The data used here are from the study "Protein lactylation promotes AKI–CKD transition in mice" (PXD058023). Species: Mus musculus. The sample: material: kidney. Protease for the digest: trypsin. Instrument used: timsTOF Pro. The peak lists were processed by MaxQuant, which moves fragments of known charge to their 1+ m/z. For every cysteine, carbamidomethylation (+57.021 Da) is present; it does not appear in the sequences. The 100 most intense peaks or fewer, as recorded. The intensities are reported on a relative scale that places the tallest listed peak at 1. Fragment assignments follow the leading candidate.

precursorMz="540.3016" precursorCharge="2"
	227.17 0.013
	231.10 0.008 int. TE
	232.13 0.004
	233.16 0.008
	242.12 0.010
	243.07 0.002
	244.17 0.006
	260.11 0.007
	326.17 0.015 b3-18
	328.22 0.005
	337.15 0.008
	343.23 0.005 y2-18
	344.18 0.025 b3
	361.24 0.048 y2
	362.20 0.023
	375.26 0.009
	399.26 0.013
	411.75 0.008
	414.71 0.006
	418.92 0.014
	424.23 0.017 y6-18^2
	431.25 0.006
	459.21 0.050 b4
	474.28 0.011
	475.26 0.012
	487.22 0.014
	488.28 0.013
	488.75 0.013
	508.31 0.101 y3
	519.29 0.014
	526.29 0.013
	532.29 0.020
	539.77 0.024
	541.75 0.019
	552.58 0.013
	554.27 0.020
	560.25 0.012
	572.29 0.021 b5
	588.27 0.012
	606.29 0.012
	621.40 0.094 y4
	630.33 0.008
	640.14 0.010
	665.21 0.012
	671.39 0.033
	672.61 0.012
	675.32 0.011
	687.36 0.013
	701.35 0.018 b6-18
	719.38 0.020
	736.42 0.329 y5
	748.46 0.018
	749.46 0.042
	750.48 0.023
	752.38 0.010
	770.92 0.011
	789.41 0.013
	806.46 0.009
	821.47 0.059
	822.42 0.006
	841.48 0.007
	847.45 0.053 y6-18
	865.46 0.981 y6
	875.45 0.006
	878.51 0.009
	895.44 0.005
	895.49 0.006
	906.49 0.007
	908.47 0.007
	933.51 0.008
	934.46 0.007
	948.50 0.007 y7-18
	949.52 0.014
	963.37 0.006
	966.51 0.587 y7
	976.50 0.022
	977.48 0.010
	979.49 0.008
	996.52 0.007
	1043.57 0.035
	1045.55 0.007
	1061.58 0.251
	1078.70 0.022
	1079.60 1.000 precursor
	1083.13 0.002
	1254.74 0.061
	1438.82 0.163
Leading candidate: LTEDLFK[hydroxyisobutyryl]K
Assignment confidence: 90%
Could also be: -
Chemical formula: C50H82N10O16
Mass error: -2.2 ppm
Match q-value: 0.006
Protein's organism: Mus musculus
Measured neutral mass: 1078.589 Da